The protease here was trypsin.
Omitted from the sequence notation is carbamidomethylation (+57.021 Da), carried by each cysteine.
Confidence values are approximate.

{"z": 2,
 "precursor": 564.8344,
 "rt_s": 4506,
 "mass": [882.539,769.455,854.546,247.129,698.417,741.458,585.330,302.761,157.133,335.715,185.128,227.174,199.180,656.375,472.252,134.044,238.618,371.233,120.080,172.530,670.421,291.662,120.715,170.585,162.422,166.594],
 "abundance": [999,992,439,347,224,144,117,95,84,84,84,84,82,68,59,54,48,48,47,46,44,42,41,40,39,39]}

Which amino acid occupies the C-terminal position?
Aspartate [D].

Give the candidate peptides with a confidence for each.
{"SLRDIIALLD": "99%"}

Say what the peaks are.
134.044 y1, 247.129 y2, 472.252 b4, 585.330 b5, 698.417 b6, 769.455 b7, 882.539 b8, 670.421 a6, 741.458 a7, 854.546 a8, 157.133 int(IA-CO), 185.128 int(IA), 199.180 int(II-CO), 227.174 int(II)